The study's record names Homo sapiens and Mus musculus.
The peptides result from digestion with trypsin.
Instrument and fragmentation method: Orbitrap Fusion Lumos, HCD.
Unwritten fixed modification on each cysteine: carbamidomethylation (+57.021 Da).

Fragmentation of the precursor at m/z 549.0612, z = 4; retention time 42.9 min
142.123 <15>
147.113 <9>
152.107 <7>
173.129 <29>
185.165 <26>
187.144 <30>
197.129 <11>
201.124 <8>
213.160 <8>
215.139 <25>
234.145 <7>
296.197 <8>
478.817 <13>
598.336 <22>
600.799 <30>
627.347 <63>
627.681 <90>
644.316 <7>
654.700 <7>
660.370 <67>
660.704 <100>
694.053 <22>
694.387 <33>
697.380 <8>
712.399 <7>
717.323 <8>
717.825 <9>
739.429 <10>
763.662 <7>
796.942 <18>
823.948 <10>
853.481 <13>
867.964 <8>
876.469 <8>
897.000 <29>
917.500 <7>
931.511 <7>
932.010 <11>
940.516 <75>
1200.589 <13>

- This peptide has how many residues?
  Peptide length = 20 residues.

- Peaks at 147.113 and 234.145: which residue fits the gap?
  Gap 87.032: serine (S), residue mass 87.032.

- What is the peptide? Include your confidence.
  LTVSSLDYSRDGLARVILSK
Probability correct: 0.99

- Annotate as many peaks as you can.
  y18+++ 13C: 660.70
y17+++ 13C: 627.68
y17++: 940.52
y18+++: 660.37
y17+++: 627.35
y19+++ 13C: 694.39
a2: 187.14
y16++: 897.00
internal TV-CO: 173.13
internal VI-CO: 185.17
b2: 215.14
y16+++: 598.34
y19+++: 694.05
y14++: 796.94
y15++: 853.48
y9++: 478.82
b2-H2O: 197.13
y17-NH3++: 932.01
y13++: 739.43
y1: 147.11
internal TV: 201.12
b3-H2O: 296.20
internal VI: 213.16
y17-H2O++: 931.51
y2: 234.15

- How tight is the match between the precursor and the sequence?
  We calculate m/z 549.0614, so the error is -0.4 ppm.

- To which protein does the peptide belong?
  Rapamycin-insensitive companion of mTOR (RICTOR, Q6R327, Homo sapiens), residues 700 to 719; number of other genes with the same peptide: 1.